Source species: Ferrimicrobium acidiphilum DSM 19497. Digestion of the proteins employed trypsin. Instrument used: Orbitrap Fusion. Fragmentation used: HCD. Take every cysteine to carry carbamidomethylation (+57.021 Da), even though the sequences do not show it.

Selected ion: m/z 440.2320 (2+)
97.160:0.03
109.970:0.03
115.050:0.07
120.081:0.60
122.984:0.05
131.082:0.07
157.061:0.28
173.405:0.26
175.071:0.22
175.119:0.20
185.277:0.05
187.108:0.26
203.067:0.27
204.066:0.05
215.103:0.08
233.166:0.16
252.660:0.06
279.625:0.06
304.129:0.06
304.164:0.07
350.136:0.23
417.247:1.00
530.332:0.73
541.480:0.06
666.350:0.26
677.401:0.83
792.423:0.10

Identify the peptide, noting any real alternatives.
SDFILQ(deam)R [99%]

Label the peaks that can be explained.
417.247: y3 | 677.401: y5 | 530.332: y4 | 120.081: imm. F | 203.067: b2 | 350.136: b3 | 175.071: a2 | 175.119: y1 | 792.423: y6 | 304.164: y2

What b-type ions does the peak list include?
b2 and b3.

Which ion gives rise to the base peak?
Peak m/z 417.247 -> y3: the last 3 residues (LQR), charge 1+.